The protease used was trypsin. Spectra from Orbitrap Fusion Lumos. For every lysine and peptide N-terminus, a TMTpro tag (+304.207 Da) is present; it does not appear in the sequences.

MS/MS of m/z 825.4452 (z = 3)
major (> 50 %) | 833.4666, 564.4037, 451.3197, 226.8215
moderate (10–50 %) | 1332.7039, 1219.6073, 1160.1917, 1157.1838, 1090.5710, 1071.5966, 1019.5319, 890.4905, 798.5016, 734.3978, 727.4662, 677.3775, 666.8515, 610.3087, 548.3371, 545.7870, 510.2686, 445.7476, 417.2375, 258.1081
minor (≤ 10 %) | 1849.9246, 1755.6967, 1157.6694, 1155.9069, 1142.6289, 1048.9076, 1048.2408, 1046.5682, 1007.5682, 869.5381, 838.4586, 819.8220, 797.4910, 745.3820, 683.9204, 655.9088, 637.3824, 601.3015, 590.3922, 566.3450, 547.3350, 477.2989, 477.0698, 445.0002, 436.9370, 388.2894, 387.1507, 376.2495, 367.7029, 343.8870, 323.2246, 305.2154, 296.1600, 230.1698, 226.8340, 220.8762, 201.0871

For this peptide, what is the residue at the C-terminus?
Lysine, symbol K.

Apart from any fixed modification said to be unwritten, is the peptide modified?
None to report.

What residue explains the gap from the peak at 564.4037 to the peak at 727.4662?
Gap 163.0625: tyrosine (Y), residue mass 163.0633.

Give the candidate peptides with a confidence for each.
  TAAEGVGEAELASDAAYLK - high

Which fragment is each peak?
[(451.3197, "y1"), (564.4037, "y2"), (833.4666, "b6"), (727.4662, "y3"), (734.3978, "b5"), (1019.5319, "b8"), (1219.6073, "b10"), (798.5016, "y4"), (1071.5966, "y7"), (677.3775, "b4"), (1090.5710, "b9"), (890.4905, "b7"), (1332.7039, "b11"), (548.3371, "b3"), (258.1081, "internal-AEG"), (201.0871, "internal-AE"), (387.1507, "internal-GEAE"), (869.5381, "y5"), (305.2154, "tag ion"), (477.2989, "b2"), (1142.6289, "y8")]

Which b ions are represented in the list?
b2, b3, b4, b5, b6, b7, b8, b9, b10 and b11.

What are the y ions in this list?
y1, y2, y3, y4, y5, y7 and y8.

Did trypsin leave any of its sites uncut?
No missed sites.

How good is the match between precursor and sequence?
The expected m/z is 825.4472, making the error -2.4 ppm.